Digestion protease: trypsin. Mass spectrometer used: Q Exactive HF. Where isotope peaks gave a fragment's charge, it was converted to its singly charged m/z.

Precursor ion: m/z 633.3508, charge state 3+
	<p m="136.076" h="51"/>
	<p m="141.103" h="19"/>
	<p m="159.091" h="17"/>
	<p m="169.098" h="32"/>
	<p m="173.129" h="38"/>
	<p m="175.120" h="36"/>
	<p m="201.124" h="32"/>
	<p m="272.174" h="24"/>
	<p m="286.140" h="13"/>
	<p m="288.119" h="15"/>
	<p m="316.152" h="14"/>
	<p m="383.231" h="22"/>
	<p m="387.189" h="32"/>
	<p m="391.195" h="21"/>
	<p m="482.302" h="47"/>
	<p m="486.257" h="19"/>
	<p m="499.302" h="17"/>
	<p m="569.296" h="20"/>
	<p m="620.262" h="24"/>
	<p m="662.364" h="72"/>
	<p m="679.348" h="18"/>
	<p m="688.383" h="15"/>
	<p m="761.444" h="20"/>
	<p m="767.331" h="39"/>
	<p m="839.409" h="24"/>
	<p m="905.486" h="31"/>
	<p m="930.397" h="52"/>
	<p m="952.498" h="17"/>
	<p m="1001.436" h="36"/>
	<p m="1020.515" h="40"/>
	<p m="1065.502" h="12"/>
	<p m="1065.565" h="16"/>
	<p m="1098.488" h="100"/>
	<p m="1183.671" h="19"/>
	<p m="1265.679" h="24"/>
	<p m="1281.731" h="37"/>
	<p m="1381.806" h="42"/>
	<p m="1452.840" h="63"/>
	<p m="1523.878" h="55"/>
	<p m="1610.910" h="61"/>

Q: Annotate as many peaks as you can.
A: 662.364 (y5), 1610.910 (y15-H2O), 136.076 (imm Y), 482.302 (b5), 1020.515 (y9), 175.120 (y1), 905.486 (y8), 272.174 (y2), 383.231 (b4), 569.296 (internal-PVTVDG), 761.444 (y6), 499.302 (y4), 316.152 (internal-TVD)

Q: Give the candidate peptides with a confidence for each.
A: TPALVPVTVDGSVYQVPR [99%]

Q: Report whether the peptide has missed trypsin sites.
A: No missed sites.